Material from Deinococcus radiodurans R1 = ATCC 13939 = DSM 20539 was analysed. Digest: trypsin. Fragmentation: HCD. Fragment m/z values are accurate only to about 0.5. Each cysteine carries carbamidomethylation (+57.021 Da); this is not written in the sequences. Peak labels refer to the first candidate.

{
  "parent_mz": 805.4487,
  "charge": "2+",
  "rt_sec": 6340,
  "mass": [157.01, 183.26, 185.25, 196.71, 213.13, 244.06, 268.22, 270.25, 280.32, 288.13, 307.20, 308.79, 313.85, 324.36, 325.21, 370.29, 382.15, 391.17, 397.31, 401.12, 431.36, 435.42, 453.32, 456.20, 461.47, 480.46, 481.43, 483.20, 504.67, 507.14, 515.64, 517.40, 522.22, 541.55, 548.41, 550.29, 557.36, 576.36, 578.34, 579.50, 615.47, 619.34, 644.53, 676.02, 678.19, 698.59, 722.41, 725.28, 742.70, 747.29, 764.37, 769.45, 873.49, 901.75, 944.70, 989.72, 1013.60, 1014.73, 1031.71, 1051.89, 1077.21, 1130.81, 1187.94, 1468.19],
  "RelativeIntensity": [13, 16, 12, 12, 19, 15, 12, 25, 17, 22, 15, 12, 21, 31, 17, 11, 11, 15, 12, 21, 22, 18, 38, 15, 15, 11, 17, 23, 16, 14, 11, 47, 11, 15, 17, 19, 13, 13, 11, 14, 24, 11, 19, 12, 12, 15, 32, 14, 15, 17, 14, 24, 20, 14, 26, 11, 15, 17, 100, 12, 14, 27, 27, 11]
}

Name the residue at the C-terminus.
Arginine, written R.

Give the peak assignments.
1031.71 → y(11)
324.36 → b(3)
1130.81 → y(12)
944.70 → y(10)
644.53 → y(6)
183.26 → a(2)
579.50 → b(6)
480.46 → b(5)

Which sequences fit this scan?
[Gln->pyro-Glu]-QVLVGVSGGADSVGLLR
Chance of being right: 0.99
Other possibilities: n/a

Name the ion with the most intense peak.
That's y(11) at m/z 1031.71, in other words the last 11 residues (SGGADSVGLLR), charge 1+.

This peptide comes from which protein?
tRNA(Ile)-lysidine synthase (tilS, Q9RV23), residues 40 to 56.

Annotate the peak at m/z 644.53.
Ion y(6) is the peak at m/z 644.53: the last 6 residues (SVGLLR), charge 1+.

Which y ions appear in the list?
y6, y10, y11 and y12.